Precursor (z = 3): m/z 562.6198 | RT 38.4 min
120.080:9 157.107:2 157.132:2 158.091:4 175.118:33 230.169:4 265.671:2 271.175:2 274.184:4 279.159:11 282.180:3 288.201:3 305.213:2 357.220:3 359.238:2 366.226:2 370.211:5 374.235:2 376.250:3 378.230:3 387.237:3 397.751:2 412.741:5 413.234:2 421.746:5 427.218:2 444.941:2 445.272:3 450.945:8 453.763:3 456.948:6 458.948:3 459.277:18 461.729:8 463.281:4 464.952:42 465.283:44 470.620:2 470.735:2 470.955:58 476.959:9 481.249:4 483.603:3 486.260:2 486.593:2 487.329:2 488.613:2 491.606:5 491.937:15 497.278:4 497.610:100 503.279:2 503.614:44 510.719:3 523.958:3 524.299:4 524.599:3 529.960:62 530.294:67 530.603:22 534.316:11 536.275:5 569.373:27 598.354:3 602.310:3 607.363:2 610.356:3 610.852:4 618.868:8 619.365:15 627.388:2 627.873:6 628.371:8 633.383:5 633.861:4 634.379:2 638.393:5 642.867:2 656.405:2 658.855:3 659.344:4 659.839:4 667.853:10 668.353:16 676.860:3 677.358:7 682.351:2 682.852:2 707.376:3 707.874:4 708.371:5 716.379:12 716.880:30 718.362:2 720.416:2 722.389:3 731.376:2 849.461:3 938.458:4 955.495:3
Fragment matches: 175.118 = y1 +R, 279.159 = y4²⁺ +PRE, 376.250 = b1 +(+304.21)-A, 463.281 = b2 +S, 534.316 = b3 +A, 633.383 = b4 +V, 720.416 = b5 +S, 849.461 = b6 +E, 157.107 = y1-H2O, 158.091 = y1-NH3, 370.211 = y6-H3PO4²⁺, 955.495 = y8-H3PO4, 445.272 = b2-H2O, 642.867 = b10-H3PO4²⁺, 707.376 = b11-H3PO4²⁺, 529.960 = precursor-H3PO4³⁺, 305.213 = cleaved tag, 530.294 = precursor-H3PO4³⁺ M+1, 707.874 = b11-H3PO4²⁺ M+1, 708.371 = b11-H3PO4²⁺ M+2
Top candidate: (+304.21)-ASAVSELS(+79.97)PRER (high)
Elemental formula: C61[13C]7H118N19[15N]2O26P | Calculated mass: 1684.8470 Da | Precursor mass error: -5.6 ppm | Explained intensity: 25% | Cleavages seen: 8 of 11 | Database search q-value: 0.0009 | Protein match: Thyroid hormone receptor-associated protein 3 (THRAP3, Q9Y2W1) | Organism: Homo sapiens | Residues the ladder does not order: L7-S8, P9-E11

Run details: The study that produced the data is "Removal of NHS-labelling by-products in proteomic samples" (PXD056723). Species listed for the study: Homo sapiens and Bos taurus. Sample details: strain: Expi293; material: cell line tryptic peptides; treatment: pooled quench conditions; extract: phosphopeptide enriched (Zr IMAC); pooled channels: Tris, hydroxylamine, methylamine quench. The protease here was trypsin. Fragmentation was carried out by HCD, with Orbitrap Ascend as the instrument.